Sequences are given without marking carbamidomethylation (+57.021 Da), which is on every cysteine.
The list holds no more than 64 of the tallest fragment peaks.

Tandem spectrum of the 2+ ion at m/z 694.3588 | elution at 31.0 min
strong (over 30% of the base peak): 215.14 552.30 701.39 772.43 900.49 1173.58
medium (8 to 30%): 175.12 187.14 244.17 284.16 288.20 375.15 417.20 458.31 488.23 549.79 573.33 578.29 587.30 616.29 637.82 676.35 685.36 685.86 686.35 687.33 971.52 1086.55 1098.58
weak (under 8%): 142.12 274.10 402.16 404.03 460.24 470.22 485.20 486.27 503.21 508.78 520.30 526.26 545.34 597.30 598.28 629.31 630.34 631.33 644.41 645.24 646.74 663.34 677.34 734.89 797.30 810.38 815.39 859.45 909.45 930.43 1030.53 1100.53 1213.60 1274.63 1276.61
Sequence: ITSDAQAQDGIIR (confidence 0.99)
Modifications: none
Calculated mass: 1386.7103 Da
Precursor error: -5.2 ppm
Explained intensity: 69%
Cleavages seen: 11 of 12
Observed mass: 1386.703 Da
Order not shown by the fragments: G10-I11
Assigned peaks: 175.12 is y1; 288.20 is y2; 458.31 is y4; 573.33 is y5; 701.39 is y6; 772.43 is y7; 900.49 is y8; 971.52 is y9; 486.27 is y9²⁺; 1086.55 is y10; 1173.58 is y11; 587.30 is y11²⁺; 1274.63 is y12; 637.82 is y12²⁺; 215.14 is b2; 417.20 is b4; 488.23 is b5; 616.29 is b6; 687.33 is b7; 815.39 is b8; 1100.53 is b11; 1213.60 is b12; 578.29 is y11-H2O²⁺; 629.31 is y12-NH3²⁺; 284.16 is b3-H2O; 470.22 is b5-H2O; 187.14 is a2; 685.36 is prec-H2O²⁺; 274.10 is internal-SDA; 375.15 is internal-TSDA; 402.16 is internal-SDAQ; 685.86 is prec-H2O²⁺ iso1

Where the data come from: The sample analysed here came from Homo sapiens. The data were collected using HCD fragmentation.